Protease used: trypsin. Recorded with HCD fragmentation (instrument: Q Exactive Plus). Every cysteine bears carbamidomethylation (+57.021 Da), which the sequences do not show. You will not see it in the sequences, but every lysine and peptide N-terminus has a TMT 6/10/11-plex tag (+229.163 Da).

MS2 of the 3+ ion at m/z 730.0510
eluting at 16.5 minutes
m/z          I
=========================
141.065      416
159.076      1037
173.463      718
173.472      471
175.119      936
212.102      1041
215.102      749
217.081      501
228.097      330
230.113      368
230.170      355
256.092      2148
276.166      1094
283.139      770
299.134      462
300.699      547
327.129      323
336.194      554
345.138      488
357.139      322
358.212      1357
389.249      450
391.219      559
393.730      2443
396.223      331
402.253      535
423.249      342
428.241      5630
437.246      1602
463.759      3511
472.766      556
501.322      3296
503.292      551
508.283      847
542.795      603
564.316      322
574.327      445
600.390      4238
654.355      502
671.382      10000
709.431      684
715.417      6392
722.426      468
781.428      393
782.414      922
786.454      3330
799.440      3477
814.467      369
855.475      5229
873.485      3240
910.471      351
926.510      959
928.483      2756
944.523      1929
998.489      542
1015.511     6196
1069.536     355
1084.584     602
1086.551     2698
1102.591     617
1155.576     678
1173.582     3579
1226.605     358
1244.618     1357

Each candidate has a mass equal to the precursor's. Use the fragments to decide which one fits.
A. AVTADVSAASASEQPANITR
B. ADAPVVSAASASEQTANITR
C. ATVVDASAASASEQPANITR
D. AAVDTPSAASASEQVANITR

Answer: C
The b and y ion matches total 18 for A, 5 for B, 21 for C and 5 for D.

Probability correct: 99%
Peak identities: int AS-H2O = 141.065 | int AS = 159.076 | y1 = 175.119 | int ASA-H2O = 212.102 | int VD = 215.102 | int SE = 217.081 | int ASA = 230.113 | intact tag = 230.170 | y2 = 276.166 | int PAN = 283.139 | int SEQ-H2O = 327.129 | y6++ = 336.194 | int SEQ = 345.138 | y3 = 389.249 | y7-H2O++ = 391.219 | int PANI = 396.223 | b2 = 402.253 | b3 = 501.322 | y4 = 503.292 | y5 = 574.327 | b4 = 600.390 | y6-NH3 = 654.355 | y6 = 671.382 | b5 = 715.417 | y7-H2O = 781.428 | y7-NH3 = 782.414 | b6 = 786.454 | y7 = 799.440 | b7-H2O = 855.475 | b7 = 873.485 | y8-H2O = 910.471 | b8-H2O = 926.510 | y8 = 928.483 | b8 = 944.523 | y9-NH3 = 998.489 | y9 = 1015.511 | b10-H2O = 1084.584 | y10 = 1086.551 | b10 = 1102.591 | y11-H2O = 1155.576 | y11 = 1173.582 | y12-H2O = 1226.605 | y12 = 1244.618